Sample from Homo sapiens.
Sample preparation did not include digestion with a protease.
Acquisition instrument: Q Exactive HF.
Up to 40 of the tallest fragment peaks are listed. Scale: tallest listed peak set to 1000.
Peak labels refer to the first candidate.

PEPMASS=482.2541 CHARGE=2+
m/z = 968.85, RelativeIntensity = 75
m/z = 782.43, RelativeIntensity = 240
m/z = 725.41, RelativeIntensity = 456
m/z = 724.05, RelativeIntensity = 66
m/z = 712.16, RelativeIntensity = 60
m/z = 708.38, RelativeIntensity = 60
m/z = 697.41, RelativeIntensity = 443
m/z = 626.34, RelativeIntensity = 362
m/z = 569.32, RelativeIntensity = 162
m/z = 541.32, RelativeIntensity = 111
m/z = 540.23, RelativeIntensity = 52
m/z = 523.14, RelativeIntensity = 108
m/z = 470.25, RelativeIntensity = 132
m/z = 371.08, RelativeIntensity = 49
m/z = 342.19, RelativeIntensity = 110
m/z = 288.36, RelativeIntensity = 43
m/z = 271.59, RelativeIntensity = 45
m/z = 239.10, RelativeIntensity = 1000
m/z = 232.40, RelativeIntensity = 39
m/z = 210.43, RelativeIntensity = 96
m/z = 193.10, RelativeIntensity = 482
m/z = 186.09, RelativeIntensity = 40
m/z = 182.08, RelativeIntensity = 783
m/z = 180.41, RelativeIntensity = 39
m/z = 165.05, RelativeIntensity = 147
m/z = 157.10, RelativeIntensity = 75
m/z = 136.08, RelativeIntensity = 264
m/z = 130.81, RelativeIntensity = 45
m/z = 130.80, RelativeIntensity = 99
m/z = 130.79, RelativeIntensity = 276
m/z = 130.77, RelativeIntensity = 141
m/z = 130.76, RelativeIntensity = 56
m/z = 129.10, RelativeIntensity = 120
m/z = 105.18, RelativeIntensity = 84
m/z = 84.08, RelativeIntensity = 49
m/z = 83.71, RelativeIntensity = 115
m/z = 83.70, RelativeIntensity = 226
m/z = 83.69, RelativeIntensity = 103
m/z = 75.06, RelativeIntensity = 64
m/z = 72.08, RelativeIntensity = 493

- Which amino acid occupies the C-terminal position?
  Tyrosine [Y].

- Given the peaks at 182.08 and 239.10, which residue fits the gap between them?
  The residue matching the gap of 57.02 is glycine (G), residue mass 57.02.

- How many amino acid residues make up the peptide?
  Length: 9 residues.

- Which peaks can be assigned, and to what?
  182.08 y1 +Y, 239.10 y2 +G, 186.09 b2 +GQ, 342.19 b3 +R, 470.25 b4 +Q, 569.32 b5 +V, 626.34 b6 +G, 725.41 b7 +V, 782.43 b8 +G, 708.38 b7-NH3, 541.32 a5, 697.41 a7, 129.10 int(VG-CO), 157.10 int(VG), 72.08 immonium V, 136.08 immonium Y

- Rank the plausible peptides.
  {"GQRQVGVGY": "99%"}